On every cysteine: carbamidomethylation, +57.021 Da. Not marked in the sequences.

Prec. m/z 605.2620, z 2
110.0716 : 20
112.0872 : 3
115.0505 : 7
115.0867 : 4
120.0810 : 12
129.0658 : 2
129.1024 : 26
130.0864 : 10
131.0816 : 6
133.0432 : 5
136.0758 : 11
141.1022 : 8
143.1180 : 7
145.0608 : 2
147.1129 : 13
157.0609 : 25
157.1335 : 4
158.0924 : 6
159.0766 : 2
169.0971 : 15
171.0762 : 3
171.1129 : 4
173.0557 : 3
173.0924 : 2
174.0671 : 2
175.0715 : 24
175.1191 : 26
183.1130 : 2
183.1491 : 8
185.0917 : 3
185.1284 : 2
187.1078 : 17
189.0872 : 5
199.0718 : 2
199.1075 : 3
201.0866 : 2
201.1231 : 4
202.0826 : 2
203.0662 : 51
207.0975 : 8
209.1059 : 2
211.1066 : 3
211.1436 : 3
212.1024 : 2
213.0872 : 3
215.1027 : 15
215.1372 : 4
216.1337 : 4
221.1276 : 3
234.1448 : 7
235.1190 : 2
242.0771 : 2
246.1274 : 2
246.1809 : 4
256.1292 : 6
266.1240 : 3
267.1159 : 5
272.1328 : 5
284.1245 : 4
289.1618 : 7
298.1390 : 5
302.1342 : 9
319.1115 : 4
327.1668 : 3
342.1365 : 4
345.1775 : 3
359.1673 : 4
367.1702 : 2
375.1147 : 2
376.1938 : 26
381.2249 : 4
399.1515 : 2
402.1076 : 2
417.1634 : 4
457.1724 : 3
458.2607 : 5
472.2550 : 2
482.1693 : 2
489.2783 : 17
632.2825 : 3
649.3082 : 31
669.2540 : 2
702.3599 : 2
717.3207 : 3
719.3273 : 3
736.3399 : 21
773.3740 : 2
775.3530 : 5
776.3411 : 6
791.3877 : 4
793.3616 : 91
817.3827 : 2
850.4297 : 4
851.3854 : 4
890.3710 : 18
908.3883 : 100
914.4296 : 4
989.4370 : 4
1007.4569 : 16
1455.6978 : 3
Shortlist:
1. SDVDGSCLSNR 99%
Mods: only the fixed ones
Theoretical neutral mass: 1208.5092 Da
Mass error: +0.2 ppm
Bond coverage: 9 of 10
Protein's organism: Spodoptera frugiperda
Observed mass: 1208.509 Da
Residues the ladder does not order: S1-D2
Fragment ions: y8 908.3883; y7 793.3616; b2 203.0662; y5 649.3082; y1 175.1191; y3 376.1938; a2 175.0715; y6 736.3399; y8-H2O 890.3710; DV-CO internal 187.1078; y4 489.2783; y9 1007.4569; DV internal 215.1027; b3 302.1342; y2 289.1618; y1-NH3 158.0924; y7-NH3 776.3411; y7-H2O 775.3530; y2-NH3 272.1328; C(cam) immonium 133.0432; y3-NH3 359.1673; LS internal 201.1231; b4 417.1634; b3-H2O 284.1245; R-NH3 immonium 112.0872; y5-NH3 632.2825; DG internal 173.0557; GS internal 145.0608; LS-H2O internal 183.1130; SN internal 202.0826; y4-NH3 472.2550; b4-H2O 399.1515

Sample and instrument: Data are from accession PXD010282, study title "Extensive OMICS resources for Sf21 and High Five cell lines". The study covers Spodoptera frugiperda and Trichoplusia ni. Recorded for this sample: strain: Sf21; material: cells; extract: tryptic peptides, high pH reversed-phase prefractionated; method: MaxQuant Andromeda peak list, HCD FTMS. Protease used: trypsin. Fragment peaks have been charge-reduced to 1+ wherever their charge could be determined.